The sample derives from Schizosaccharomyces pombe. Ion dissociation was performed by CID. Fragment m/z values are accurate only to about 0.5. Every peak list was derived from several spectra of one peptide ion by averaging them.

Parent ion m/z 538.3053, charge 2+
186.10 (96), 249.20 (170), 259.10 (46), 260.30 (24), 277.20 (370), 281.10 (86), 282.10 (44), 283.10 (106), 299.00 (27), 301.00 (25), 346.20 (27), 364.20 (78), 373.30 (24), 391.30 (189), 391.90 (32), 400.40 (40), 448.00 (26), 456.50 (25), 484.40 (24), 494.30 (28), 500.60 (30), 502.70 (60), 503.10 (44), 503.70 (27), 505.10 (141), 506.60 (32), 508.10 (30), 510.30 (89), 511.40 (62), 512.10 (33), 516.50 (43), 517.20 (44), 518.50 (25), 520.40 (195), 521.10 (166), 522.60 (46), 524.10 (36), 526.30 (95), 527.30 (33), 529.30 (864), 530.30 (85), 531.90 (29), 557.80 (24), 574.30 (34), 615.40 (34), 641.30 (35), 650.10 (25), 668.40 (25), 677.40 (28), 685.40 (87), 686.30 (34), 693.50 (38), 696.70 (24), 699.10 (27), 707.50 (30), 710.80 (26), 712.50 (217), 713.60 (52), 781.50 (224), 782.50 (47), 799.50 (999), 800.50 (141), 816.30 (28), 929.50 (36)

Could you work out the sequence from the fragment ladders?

Precursor neutral mass is 1074.596 Da (m/z 538.3053, charge state 2+).

The y series is read from the C-terminus and starts from water plus a proton (19.018):
y? 373.30: +354.28 = a gap of unknown composition
y? 615.40: +242.10 = possibly E + L/I, or K/Q + N (order not shown)
y? 712.50: +97.10 = P
y? 799.50: +87.00 = S
From the end of the y ladder to the whole peptide (MH+): 276.10 = possibly E + F, or E + M(+15.99), or L/I + Y (order not shown)

b series, reading in from the N-terminus, initial value a proton (1.007):
b2 277.20: +276.19 = possibly E + F, or E + M(+15.99), or L/I + Y (order not shown)
b3 364.20: +87.00 = S
b5 574.30: +210.10 = possibly L/I + P (order not shown)
b? 929.50: +355.20 = a gap of unknown composition
Remainder from the last b ion to MH+ minus water: 128.09 = K/Q

Across the two ladders, b 574.30 to the complement of y 615.40: 113.09 = L/I
Across the two ladders, b 574.30 to the complement of y 373.30: 129.01 = E
Across the two ladders, b 929.50 to the complement of y 373.30: 226.19 = possibly E + P, or L/I + L/I (order not shown)

Partial sequence: <gap 276.19>SPLE<gap 226.19>(K/Q). I and L are not distinguished.

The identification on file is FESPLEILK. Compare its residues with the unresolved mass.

The gap of 276.19 is FE, calculated 276.111.
The gap of 226.19 is IL, calculated 226.168.
Total: 1074.596 Da calculated, 1074.596 Da from the precursor.

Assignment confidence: confident, 99%
Fragment annotation: y7 = 799.50, precursor-H2O++ = 529.30, b2 = 277.20, y7-H2O = 781.50, y6 = 712.50, y7-H2O++ = 391.30, a2 = 249.20, y7 13C = 800.50, b6-H2O = 685.40, b3 = 364.20, y6 13C = 713.60, b2-H2O = 259.10, b8 = 929.50, b5 = 574.30, b6-H2O 13C = 686.30, y5 = 615.40, b3-H2O = 346.20, y4-H2O = 484.40, y3 = 373.30